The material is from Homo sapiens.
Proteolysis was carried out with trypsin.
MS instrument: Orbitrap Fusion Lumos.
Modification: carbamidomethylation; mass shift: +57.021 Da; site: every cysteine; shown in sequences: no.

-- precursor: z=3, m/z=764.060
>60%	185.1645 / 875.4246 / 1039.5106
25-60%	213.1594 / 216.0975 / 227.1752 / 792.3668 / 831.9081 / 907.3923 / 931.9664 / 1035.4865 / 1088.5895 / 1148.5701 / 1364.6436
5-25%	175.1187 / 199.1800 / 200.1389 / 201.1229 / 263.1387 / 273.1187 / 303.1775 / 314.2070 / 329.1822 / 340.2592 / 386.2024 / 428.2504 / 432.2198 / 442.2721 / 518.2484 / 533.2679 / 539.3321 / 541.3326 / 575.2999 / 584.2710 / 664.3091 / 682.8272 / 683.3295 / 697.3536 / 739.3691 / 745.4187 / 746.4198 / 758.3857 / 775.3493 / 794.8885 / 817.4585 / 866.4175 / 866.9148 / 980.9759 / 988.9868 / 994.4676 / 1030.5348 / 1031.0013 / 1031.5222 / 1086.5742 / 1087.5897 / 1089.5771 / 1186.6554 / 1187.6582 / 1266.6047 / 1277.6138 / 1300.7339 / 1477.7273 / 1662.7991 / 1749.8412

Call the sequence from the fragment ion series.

The neutral mass is 2289.158 Da for the 3+ precursor at m/z 764.060.

We read the y series from the C-terminus, starting from water plus a proton (19.018):
y1 175.1187: +156.1009 = R
y2 303.1775: +128.0588 = Q
y3 432.2198: +129.0423 = E
y4 533.2679: +101.0481 = T
y5 664.3091: +131.0412 = M
y6 792.3668: +128.0577 = Q
y7 907.3923: +115.0255 = D
y8 1035.4865: +128.0942 = K
y9 1148.5701: +113.0836 = L/I
y10 1277.6138: +129.0437 = E
y11 1364.6436: +87.0298 = S
y12 1477.7273: +113.0837 = L/I
y14 1662.7991: +185.0718 = possibly A + N, or G + Q
y15 1749.8412: +87.0421 = S
From: last y ion; to: whole peptide (MH+); difference: 540.32 = a stretch that the mass alone does not identify

With a proton (1.007) as the starting point, the b ladder from the N-terminus reads:
b2 213.1594: +212.1521 = possibly L/I + V
b3 314.2070: +101.0476 = T
b4 428.2504: +114.0434 = N
b5 541.3326: +113.0822 = L/I

The steps fix [212.1521]TNLS[185.0718]LSELKDQMTEQR, where a mass stands for residues that they leave open. Any L could be I.

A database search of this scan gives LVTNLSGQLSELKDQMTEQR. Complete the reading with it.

The gap of 212.1521 is LV, calculated 212.152.
The gap of 185.0718 is GQ, calculated 185.080.
Whole peptide: calculated 2289.163 Da, measured 2289.158.

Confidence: high
Ions assigned: 175.1187 y1 | 185.1645 a2 | 201.1229 internal VT | 213.1594 b2 | 216.0975 internal TN | 273.1187 internal SGQ | 303.1775 y2 | 314.2070 b3 | 329.1822 internal TNL | 386.2024 internal LSGQ | 428.2504 b4 | 432.2198 y3 | 518.2484 y8++ | 533.2679 y4 | 541.3326 b5 | 664.3091 y5 | 682.8272 y11++ | 683.3295 y11++ isotope | 739.3691 y12++ | 758.3857 prec-NH3+++ | 792.3668 y6 | 794.8885 y13-NH3++ | 831.9081 y14++ | 866.4175 y15-H2O++ | 866.9148 y15-NH3++ | 875.4246 y15++ | 907.3923 y7 | 931.9664 y16++ | 988.9868 y17++ | 1031.0013 y18-NH3++ | 1035.4865 y8 | 1039.5106 y18++ | 1148.5701 y9 | 1277.6138 y10 | 1364.6436 y11 | 1477.7273 y12 | 1662.7991 y14 | 1749.8412 y15